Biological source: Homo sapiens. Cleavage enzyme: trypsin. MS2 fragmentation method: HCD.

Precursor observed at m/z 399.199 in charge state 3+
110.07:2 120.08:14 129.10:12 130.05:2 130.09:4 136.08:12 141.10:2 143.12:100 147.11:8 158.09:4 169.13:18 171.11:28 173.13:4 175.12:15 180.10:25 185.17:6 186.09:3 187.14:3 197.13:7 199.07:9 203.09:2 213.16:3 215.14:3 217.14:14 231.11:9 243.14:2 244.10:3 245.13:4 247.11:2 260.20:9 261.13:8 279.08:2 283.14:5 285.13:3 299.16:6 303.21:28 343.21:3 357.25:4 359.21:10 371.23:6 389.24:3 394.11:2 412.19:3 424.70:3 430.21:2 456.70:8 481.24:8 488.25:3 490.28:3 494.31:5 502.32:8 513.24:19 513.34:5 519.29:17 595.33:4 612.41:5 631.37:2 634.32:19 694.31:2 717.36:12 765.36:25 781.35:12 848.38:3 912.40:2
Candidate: AVLM(ox)MDSEKR - more likely than not, 65%; alternatively AVLMM(ox)DSEKR - less likely, 35%
From protein: E3 ubiquitin-protein ligase NEDD4 (NEDD4, P46934)
Fragment annotation (best match): 143.12 -> a2, 158.09 -> y1-NH3, 171.11 -> b2, 175.12 -> y1, 185.17 -> int. VL-CO, 213.16 -> int. VL, 261.13 -> int. LM(ox), 279.08 -> int. M(ox)M, 303.21 -> y2, 394.11 -> int. M(ox)MD, 424.70 -> y7-CH4SO++, 456.70 -> y7++, 481.24 -> y8-CH4SO++, 513.24 -> y8++, 519.29 -> y4, 634.32 -> y5, 765.36 -> y6, 912.40 -> y7